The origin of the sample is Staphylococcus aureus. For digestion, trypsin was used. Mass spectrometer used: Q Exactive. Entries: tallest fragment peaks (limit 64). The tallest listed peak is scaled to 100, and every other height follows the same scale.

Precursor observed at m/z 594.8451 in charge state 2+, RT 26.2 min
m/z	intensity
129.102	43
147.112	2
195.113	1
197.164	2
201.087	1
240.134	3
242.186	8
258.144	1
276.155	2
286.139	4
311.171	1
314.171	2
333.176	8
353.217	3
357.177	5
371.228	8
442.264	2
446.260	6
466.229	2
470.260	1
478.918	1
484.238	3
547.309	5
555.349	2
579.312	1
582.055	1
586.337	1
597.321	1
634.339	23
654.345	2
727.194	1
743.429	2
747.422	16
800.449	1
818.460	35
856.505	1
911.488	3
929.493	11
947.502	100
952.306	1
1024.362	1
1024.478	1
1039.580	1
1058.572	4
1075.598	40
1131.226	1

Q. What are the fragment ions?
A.
y1-H2O	129.102
y1	147.112
internal-EA	201.087
b2	242.186
y2-H2O	258.144
y2	276.155
internal-EAI	314.171
y3	333.176
b3-H2O	353.217
b3	371.228
b4	442.264
y4	446.260
y5	547.309
b5	555.349
precursor-NH3++	586.337
y6	634.339
b7	743.429
y7	747.422
y8-H2O	800.449
y8	818.460
b8	856.505
y9-H2O	929.493
y9	947.502
y10-NH3	1058.572
y10	1075.598

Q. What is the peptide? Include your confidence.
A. {"IKEAISTIGEK": 0.99}

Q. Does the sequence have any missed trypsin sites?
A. Missed sites: 1, after K2.